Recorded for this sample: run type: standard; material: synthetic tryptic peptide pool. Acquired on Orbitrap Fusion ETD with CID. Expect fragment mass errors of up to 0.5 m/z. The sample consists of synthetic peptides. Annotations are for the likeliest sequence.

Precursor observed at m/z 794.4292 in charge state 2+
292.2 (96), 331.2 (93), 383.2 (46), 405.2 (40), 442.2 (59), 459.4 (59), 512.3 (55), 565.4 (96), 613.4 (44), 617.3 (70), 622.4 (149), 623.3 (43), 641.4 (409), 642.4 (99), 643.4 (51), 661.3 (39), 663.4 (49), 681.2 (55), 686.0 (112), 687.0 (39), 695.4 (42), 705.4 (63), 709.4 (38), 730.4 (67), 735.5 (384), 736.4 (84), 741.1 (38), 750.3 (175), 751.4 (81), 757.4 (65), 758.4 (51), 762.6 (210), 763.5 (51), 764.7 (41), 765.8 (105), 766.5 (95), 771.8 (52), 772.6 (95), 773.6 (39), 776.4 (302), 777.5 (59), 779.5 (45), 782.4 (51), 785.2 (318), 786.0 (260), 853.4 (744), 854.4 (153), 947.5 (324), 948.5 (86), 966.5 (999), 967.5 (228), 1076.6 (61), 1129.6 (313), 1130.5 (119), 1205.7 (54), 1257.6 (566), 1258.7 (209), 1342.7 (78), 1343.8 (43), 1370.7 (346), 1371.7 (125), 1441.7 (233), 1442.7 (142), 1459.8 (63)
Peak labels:
y3 331.2
b3 383.2
y4-NH3 442.2
y4 459.4
b4 512.3
b9²⁺ 565.4
a5 613.4
y5 622.4
b5 641.4
b5 13C 642.4
b11²⁺ 686.0
y6 735.5
y6 13C 736.4
parent-H2O²⁺ 785.2
b7 853.4
b7 13C 854.4
y8 947.5
b8 966.5
b8 13C 967.5
y9 1076.6
b9 1129.6
b9 13C 1130.5
y10 1205.7
b10 1257.6
b10 13C 1258.7
a11 1342.7
b11 1370.7
b11 13C 1371.7
b12 1441.7
b12 13C 1442.7
Best match: [+42.0106]-LAREEPDIYQIAK, good
Modified residues: acetylation on the N-terminus | Calculated monoisotopic mass: 1586.8304 Da | Intensity explained: 71% | Cleavages seen: 9 of 12 | Order not shown by the fragments: L1-R3, P6-D7